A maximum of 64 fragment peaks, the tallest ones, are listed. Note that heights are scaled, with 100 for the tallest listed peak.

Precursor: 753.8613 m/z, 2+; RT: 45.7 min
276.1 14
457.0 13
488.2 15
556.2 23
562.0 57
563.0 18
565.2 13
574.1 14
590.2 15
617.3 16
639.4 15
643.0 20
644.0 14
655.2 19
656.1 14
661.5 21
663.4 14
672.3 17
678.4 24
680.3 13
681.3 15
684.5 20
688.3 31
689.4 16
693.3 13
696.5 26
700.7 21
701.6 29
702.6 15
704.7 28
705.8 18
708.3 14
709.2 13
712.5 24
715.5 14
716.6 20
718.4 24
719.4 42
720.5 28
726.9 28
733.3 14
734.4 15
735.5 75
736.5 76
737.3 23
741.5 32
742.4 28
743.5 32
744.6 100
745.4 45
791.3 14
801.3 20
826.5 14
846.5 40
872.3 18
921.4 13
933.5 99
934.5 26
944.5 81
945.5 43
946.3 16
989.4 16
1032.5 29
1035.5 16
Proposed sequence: ESEEVSSAAELVEK
Chance of being right: 0.99
Formula: C62H103N15O28; Precursor mass error: -1.1 ppm; Explained intensity: 28%; Bonds covered: 7 of 13; Measured neutral mass: 1505.708 Da; Order not shown by the fragments: E1-E4, S7-A8, L11-V12, E13-K14
Peak assignments:
276.1 y2
457.0 b4-H2O
488.2 y4
556.2 b5-H2O
574.1 b5
617.3 y5
688.3 y6
689.4 y6 iso1
744.6 prec-H2O++
801.3 b8-H2O
846.5 y8
872.3 b9-H2O
933.5 y9
934.5 y9 iso1
1032.5 y10

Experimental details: The protein sample was treated with trypsin for digestion. Fragmentation = CID. Fragments were measured at unit resolution, so match them within 0.5 m/z.